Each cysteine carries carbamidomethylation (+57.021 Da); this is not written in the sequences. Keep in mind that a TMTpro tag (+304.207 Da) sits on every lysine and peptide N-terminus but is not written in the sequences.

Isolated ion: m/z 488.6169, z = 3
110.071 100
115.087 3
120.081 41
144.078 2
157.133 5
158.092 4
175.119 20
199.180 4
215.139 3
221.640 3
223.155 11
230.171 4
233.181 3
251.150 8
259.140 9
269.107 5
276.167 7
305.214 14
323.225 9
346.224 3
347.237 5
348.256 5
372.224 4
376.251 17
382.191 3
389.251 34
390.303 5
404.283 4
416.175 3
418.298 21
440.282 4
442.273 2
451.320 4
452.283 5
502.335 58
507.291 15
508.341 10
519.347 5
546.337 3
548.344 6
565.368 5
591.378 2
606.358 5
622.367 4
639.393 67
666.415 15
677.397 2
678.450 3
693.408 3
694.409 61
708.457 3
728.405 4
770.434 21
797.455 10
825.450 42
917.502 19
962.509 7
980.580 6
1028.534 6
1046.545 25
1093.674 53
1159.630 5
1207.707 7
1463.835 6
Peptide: LEFMHILTR [99%]
Molecular formula: C61[13C]7H111N15[15N]2O16S | Precursor error: -0.2 ppm | Share of listed intensity explained: 75% | Source protein: Caspase-3 (Casp3, P55213) | Location: 230-238 | Species: Rattus norvegicus | Observed mass: 1462.829 Da
Identified fragments:
175.119,y1
276.167,y2
389.251,y3
502.335,y4
639.393,y5
770.434,y6
917.502,y7
1046.545,y8
418.298,b1
694.409,b3
825.450,b4
962.509,b5
158.092,y1-NH3
259.140,y2-NH3
372.224,y3-NH3
622.367,y5-NH3
1028.534,y8-H2O
390.303,a1
519.347,a2
666.415,a3
797.455,a4
1463.835,precursor
215.139,LT internal
223.155,HI-CO internal
251.150,HI internal
269.107,MH internal
382.191,MHI internal
416.175,FMH internal
110.071,immonium H
120.081,immonium F
305.214,cleaved tag

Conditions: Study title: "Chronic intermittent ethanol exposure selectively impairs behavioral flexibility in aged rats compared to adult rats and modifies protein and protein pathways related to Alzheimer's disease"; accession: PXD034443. The sample was sourced from Rattus norvegicus. Recorded for this sample: material: hippocampus; time: aged (70 weeks old at start); tmt mix: ethanol gavage and water gavage rats; fraction: 19. Proteins were cut into peptides with trypsin. Instrument for these spectra: Q Exactive HF.